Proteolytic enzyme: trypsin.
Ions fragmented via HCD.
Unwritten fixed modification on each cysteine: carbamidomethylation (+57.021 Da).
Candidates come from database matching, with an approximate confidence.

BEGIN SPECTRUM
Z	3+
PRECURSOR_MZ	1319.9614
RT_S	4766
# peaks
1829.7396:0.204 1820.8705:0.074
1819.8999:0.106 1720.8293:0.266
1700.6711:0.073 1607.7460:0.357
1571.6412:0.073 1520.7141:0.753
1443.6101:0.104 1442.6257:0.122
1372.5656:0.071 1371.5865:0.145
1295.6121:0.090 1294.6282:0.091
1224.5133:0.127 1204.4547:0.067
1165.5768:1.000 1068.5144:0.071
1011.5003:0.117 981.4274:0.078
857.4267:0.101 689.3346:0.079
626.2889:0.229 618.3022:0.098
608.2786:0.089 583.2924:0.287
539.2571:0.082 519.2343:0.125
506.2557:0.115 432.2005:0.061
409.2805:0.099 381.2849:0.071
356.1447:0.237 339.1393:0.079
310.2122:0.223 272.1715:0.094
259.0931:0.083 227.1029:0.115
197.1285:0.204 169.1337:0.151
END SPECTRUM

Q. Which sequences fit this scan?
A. SGGHSLSPEENEFAEEEPVLVLSPEEPGPGPAAVSCPR [99%]

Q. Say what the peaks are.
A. 169.1337 [int PV-CO]; 197.1285 [int PV]; 227.1029 [int PE]; 259.0931 [int EE]; 272.1715 [y2]; 310.2122 [int PVL]; 339.1393 [b4]; 356.1447 [int PEE]; 409.2805 [int PVLV]; 432.2005 [y3]; 506.2557 [y10^2]; 519.2343 [y4]; 539.2571 [b6]; 583.2924 [y12^2]; 608.2786 [b7-H2O]; 618.3022 [y5]; 626.2889 [b7]; 689.3346 [y6]; 857.4267 [y8]; 981.4274 [b10]; 1011.5003 [y10]; 1068.5144 [y11]; 1165.5768 [y12]; 1224.5133 [b12]; 1294.6282 [y13]; 1371.5865 [b13]; 1442.6257 [b14]; 1520.7141 [y15]; 1607.7460 [y16]; 1720.8293 [y17]; 1819.8999 [y18]; 1829.7396 [b17]

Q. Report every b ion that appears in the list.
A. b4, b6, b7, b10, b12, b13, b14 and b17.

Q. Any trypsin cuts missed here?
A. None were missed.

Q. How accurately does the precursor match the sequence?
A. Calculated m/z: 1319.9531; error: +6.3 ppm.

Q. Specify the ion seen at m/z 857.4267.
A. mz=857.4267; ion=y8; description=the last 8 residues (PAAVSCPR), charge 1+